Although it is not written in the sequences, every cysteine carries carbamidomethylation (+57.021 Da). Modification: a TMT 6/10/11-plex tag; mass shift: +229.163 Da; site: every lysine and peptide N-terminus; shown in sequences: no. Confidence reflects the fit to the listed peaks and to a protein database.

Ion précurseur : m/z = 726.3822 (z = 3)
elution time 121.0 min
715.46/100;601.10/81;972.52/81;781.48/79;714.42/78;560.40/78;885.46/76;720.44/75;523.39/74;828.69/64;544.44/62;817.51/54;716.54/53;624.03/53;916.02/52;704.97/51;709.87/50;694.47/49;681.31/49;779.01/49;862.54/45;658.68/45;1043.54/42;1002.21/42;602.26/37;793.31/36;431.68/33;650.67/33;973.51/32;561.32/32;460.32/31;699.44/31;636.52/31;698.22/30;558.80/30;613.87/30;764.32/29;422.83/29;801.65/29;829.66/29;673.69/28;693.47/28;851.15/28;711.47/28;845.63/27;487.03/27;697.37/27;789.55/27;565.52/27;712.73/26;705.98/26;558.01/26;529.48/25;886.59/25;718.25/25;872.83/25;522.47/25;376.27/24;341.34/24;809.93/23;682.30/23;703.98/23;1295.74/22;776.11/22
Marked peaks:
* 544.44 = y(4)+
* 681.31 = y(5)+
* 341.34 = y(5)++
* 885.46 = y(7)+
* 972.52 = y(8)+
* 487.03 = y(8)++
* 1043.54 = y(9)+
* 522.47 = y(9)++
* 558.01 = y(10)++
* 658.68 = y(13)++
* 715.46 = b(5)+
* 862.54 = b(6)+
* 817.51 = b(15)++
* 1002.21 = b(18)++
* 697.37 = b(5)-H2O+
* 523.39 = b(9)-H2O++
* 558.80 = b(10)-H2O++
* 720.44 = precursor-H2O+++
* 682.30 = y(5)+ isotope
* 716.54 = b(5)+ isotope
* 886.59 = y(7)+ isotope
* 973.51 = y(8)+ isotope
Best hit: DVSALFGGSAASGFHQQLR
ID confidence: 0.99
Modified residues: only the fixed ones
Formula: C93[13C]4H150N27[15N]O29
Theoretical neutral mass: 2176.1228 Da
Intensity explained: 40%
Cleavages seen: 9 of 18
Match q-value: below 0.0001
Source protein: Histone acetyltransferase KAT6A (KAT6A, Q92794)
Position in protein: 130-148
Protein's organism: Homo sapiens
Order not fixed by the main ion series: D1-L5, G7-S9, G13-F14, Q16-L18

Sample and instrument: The sample was sourced from Homo sapiens. Proteins were proteolysed with trypsin. Run on Orbitrap Fusion, fragmented with CID. MS2 resolution: low (0.5 m/z tolerance).